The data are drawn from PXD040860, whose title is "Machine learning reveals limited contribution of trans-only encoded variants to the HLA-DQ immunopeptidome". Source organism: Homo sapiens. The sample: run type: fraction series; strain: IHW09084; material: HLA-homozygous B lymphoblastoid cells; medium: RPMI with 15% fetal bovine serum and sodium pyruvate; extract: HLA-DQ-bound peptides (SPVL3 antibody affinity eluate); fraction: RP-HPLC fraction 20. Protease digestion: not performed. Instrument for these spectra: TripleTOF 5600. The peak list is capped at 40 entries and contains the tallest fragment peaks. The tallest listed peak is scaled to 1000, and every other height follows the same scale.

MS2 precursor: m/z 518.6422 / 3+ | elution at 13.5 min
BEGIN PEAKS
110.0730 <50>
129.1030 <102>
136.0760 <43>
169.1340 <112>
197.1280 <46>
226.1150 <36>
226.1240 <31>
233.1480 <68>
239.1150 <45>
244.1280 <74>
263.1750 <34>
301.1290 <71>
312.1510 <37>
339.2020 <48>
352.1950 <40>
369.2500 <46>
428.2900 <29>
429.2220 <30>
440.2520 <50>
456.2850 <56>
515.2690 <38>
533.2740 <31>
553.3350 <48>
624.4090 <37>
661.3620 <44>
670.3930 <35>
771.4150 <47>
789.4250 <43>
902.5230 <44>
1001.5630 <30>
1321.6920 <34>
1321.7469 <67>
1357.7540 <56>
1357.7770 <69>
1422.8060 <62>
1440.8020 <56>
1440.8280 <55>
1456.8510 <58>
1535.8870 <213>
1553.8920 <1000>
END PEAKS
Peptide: PVDKIVLQKYHTI (prob. 99%)
Modified residues: none
Formula: C73H120N18O19
Calculated monoisotopic mass: 1552.8977 Da
Intensity explained: 67%
Backbone bonds with an ion: 11 of 12
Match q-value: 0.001
Neutral mass: 1552.905 Da
Explained peaks: 233.1480 -> y(2), 533.2740 -> y(4), 661.3620 -> y(5), 789.4250 -> y(6), 902.5230 -> y(7), 1001.5630 -> y(8), 1357.7770 -> y(11), 1456.8510 -> y(12), 197.1280 -> b(2), 312.1510 -> b(3), 440.2520 -> b(4), 553.3350 -> b(5), 1321.7469 -> b(11), 1422.8060 -> b(12), 352.1950 -> y(3)-H2O, 515.2690 -> y(4)-H2O, 771.4150 -> y(6)-H2O, 670.3930 -> y(11)-H2O^2, 169.1340 -> a(2), 1553.8920 -> p, 429.2220 -> int KYH, 110.0730 -> immonium H, 136.0760 -> immonium Y